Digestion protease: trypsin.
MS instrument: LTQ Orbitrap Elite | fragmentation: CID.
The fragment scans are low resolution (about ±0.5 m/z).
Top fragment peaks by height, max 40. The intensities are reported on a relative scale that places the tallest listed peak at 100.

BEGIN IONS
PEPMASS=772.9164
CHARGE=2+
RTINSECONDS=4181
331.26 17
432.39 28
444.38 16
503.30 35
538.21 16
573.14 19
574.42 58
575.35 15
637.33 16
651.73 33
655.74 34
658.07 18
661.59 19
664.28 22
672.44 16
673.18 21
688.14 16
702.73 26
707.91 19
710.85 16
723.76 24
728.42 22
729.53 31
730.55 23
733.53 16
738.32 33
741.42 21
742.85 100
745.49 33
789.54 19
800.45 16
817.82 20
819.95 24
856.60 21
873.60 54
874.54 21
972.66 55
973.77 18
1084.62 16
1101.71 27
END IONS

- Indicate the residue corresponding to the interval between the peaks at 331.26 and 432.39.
  The residue matching the gap of 101.13 is threonine (T), residue mass 101.05.

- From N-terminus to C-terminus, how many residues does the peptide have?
  14 residues long.

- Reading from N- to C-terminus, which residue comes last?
  It is lysine (K).

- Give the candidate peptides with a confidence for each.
  VTNEEVQK[+43.0058]AATALK, probability 90%

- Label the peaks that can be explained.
  331.26 = y(3)+ | 432.39 = y(4)+ | 444.38 = b(4)+ | 503.30 = y(5)+ | 574.42 = y(6)+ | 575.35 = y(6)+ isotope | 672.44 = b(6)+ | 673.18 = y(12)++ | 745.49 = y(7)+ | 800.45 = b(7)+ | 856.60 = y(8)-NH3+ | 873.60 = y(8)+ | 874.54 = y(8)+ isotope | 972.66 = y(9)+ | 973.77 = y(9)+ isotope | 1084.62 = y(10)-NH3+ | 1101.71 = y(10)+

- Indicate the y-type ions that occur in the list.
  y3, y4, y5, y6, y7, y8, y9, y10 and y12.

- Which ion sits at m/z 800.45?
  The signal at m/z 800.45 is annotated b(7)+: the first 7 residues (VTNEEVQ), charge 1+.

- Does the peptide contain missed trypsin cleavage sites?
  There are none.

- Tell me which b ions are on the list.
  b4, b6 and b7.